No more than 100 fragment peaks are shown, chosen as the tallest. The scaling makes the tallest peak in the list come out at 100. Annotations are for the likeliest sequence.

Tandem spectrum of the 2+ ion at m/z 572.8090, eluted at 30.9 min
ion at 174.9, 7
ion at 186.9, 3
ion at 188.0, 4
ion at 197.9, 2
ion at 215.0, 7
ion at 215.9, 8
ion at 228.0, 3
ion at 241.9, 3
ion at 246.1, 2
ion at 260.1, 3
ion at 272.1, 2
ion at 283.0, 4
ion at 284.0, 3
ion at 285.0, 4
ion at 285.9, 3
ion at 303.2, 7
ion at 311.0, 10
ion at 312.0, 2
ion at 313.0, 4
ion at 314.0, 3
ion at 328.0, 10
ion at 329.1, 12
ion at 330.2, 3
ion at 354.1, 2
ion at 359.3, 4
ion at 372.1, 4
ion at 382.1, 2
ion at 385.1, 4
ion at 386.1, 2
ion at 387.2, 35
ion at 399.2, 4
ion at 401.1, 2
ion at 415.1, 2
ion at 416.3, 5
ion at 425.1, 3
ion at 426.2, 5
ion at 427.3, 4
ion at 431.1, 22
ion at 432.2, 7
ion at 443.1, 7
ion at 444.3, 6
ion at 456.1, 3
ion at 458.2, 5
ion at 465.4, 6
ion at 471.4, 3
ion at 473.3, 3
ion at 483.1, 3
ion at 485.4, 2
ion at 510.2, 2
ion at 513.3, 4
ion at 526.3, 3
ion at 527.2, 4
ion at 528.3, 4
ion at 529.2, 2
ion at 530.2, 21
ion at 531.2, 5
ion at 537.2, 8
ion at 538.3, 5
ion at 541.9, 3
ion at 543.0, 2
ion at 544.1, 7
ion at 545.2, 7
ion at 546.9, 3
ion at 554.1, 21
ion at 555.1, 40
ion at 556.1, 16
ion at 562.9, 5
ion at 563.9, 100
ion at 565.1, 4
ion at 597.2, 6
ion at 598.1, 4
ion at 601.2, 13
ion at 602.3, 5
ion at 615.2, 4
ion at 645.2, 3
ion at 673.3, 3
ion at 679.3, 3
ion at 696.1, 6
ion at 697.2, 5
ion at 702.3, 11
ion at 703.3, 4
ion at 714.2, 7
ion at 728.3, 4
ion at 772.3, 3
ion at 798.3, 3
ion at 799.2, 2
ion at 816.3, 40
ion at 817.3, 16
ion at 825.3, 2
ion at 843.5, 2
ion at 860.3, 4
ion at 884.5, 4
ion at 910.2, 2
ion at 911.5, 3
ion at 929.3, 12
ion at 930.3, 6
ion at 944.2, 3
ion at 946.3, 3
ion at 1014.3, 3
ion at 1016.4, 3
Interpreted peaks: {"174.9": "y1 +R", "431.1": "y3 +QQ", "530.2": "y4 +V", "601.2": "y5 +A", "702.3": "y6 +T", "816.3": "y7 +N", "929.3": "y8 +I", "215.9": "b2 +NT", "329.1": "b3 +I", "443.1": "b4 +N", "544.1": "b5 +T", "615.2": "b6 +A", "714.2": "b7 +V", "798.3": "y7-H2O", "197.9": "b2-H2O", "311.0": "b3-H2O", "425.1": "b4-H2O", "426.2": "b4-NH3", "597.2": "b6-H2O", "825.3": "b8-NH3", "188.0": "a2", "415.1": "a4", "563.9": "parent-H2O²⁺", "432.2": "y3 13C", "531.2": "y4 13C", "602.3": "y5 13C", "703.3": "y6 13C", "817.3": "y7 13C", "930.3": "y8 13C"}
Peptide: NTINTAVQQR (confident)
Mods: none
Formula: C46H81N17O17
Share of listed intensity explained: 49%
Bond coverage: 7 of 9

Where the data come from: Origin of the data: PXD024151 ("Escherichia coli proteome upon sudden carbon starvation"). The sample was obtained from Escherichia coli. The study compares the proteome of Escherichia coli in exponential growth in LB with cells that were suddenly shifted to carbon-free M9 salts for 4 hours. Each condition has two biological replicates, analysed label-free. Sample details: material: cells. The proteins were cleaved with trypsin. Instrument: LTQ Orbitrap Elite; fragmentation: CID. Fragments were measured at unit resolution, so match them within 0.5 m/z.